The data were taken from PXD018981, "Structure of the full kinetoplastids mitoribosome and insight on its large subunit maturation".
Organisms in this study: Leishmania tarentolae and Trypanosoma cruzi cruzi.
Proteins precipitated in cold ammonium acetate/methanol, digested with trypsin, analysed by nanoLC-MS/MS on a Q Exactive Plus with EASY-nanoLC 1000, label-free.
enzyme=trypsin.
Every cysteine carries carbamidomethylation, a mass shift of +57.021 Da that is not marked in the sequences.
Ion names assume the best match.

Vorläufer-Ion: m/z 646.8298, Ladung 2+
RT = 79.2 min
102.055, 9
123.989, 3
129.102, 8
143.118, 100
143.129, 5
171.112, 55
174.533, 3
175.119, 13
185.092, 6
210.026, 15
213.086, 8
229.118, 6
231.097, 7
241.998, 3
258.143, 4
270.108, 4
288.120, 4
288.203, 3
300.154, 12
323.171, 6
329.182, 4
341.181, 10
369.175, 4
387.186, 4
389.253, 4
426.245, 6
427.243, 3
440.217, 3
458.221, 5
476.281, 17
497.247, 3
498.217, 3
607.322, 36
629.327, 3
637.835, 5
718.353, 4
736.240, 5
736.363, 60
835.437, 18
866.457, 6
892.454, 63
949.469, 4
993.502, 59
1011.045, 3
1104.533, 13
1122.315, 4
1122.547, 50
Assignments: a2 143.118, y8 892.454, y6 736.363, y9 993.502, b2 171.112, y10 1122.547, y5 607.322, y7 835.437, y4 476.281, y10-H2O 1104.533, y1 175.119, b3 300.154, immonium E 102.055, int ET-H2O 213.086, int ET 231.097, int VE 229.118, b5 458.221, int TGV 258.143, int ETG-H2O 270.108, y6-H2O 718.353, int VETG 387.186, y3 389.253, int ETG 288.120, b5-H2O 440.217, y2 288.203
Hits:
- AVETGVEMSTLR	very strong, 99%
Modifications: none; Elemental formula: C53H93N15O20S; Theoretical neutral mass: 1291.6442 Da; Backbone bonds with an ion: 10 of 11; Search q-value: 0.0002; Observed mass: 1291.645 Da